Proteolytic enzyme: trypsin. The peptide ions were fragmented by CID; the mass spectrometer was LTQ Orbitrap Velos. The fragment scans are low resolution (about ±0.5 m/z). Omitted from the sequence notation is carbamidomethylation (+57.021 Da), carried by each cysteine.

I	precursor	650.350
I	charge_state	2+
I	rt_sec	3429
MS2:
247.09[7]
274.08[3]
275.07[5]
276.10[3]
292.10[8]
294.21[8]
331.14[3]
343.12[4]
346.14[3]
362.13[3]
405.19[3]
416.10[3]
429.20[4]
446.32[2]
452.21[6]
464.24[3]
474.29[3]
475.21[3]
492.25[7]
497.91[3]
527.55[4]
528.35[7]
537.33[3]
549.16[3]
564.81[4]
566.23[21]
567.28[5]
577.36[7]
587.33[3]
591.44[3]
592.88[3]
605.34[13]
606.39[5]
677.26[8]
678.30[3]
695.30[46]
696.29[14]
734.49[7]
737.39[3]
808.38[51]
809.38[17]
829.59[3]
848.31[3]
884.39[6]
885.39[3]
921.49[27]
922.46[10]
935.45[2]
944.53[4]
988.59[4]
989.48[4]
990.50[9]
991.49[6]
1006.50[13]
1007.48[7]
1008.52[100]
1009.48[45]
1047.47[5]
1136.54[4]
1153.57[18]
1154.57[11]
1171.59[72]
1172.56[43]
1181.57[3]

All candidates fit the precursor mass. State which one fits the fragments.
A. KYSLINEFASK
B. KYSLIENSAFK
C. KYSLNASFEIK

Choice B (KYSLIENSAFK). Counting the matched b and y ions gives 14 for A, 18 for B and 11 for C.

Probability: 99%
Fragment matches:
* 274.08 = b2-H2O+
* 275.07 = b2-NH3+
* 292.10 = b2+
* 294.21 = y2+
* 362.13 = b3-NH3+
* 452.21 = y4+
* 464.24 = a4+
* 474.29 = b4-H2O+
* 475.21 = b4-NH3+
* 492.25 = b4+
* 549.16 = y5-NH3+
* 566.23 = y5+
* 567.28 = y5+ isotope
* 587.33 = b5-H2O+
* 605.34 = b5+
* 606.39 = b5+ isotope
* 677.26 = y6-H2O+
* 695.30 = y6+
* 696.29 = y6+ isotope
* 734.49 = b6+
* 808.38 = y7+
* 809.38 = y7+ isotope
* 921.49 = y8+
* 922.46 = y8+ isotope
* 935.45 = b8+
* 989.48 = b9-NH3+
* 990.50 = y9-H2O+
* 1006.50 = b9+
* 1007.48 = b9+ isotope
* 1008.52 = y9+
* 1009.48 = y9+ isotope
* 1136.54 = b10-NH3+
* 1153.57 = b10+
* 1171.59 = y10+
* 1172.56 = y10+ isotope